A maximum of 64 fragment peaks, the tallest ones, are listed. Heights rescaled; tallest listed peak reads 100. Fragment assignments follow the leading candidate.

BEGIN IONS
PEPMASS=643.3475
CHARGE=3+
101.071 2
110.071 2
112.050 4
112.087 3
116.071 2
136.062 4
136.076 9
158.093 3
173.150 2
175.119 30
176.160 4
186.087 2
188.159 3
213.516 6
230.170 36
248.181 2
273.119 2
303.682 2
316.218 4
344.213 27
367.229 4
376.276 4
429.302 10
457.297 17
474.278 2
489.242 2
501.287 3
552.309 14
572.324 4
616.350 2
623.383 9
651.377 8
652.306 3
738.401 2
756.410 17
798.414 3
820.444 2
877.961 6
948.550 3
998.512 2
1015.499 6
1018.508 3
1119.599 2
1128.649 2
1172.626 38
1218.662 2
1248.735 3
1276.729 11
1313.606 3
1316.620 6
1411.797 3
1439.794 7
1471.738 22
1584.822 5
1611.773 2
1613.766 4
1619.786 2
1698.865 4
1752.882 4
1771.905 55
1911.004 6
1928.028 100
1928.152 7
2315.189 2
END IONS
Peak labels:
175.119,y1 +R
489.242,y4 +AQD
652.306,y5 +Y
1172.626,y7 +YK[TMT6plex]
1471.738,y10 +PSD
1584.822,y11 +L
344.213,b1 +[TMT6plex]-N
457.297,b2 +L
756.410,b5 +PSD
1276.729,b7 +YK[TMT6plex]
1439.794,b8 +Y
158.093,y1-17
273.119,y2-17
738.401,b5-18
316.218,a1
429.302,a2
1248.735,a7
1411.797,a8
1928.028,p
820.444,int(PSDYK[TMT6plex])
101.071,immonium Q
112.087,immonium R-17
136.076,immonium Y
230.170,cleaved tag
Peptide: [TMT6plex]-NLPSDYK[TMT6plex]YAQDR - 0.99
Chemical formula: C80[13C]8H136N20[15N]2O26; Calculated monoisotopic mass: 1927.0205 Da; Matched intensity: 64%; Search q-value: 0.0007; Source protein: Pleckstrin homology domain-containing family A member 7 (PLEKHA7, Q6IQ23)

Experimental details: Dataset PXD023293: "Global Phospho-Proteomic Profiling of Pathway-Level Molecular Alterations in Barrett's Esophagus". The sample derives from Homo sapiens. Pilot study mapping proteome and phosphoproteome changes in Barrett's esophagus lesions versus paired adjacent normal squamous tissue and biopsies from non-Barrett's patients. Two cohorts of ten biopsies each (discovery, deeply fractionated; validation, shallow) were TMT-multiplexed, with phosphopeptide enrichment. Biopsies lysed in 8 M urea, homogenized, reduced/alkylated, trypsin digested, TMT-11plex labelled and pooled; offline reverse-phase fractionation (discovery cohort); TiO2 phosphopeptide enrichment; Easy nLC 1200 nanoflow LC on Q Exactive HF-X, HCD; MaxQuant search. Recorded for this sample: material: esophageal biopsy; multiplexed: Barrett's esophagus, paired adjacent normal and non-Barrett's control biopsies. For digestion, trypsin was used. The spectra were recorded on Q Exactive HF-X. Fragment peaks have been charge-reduced to 1+ wherever their charge could be determined.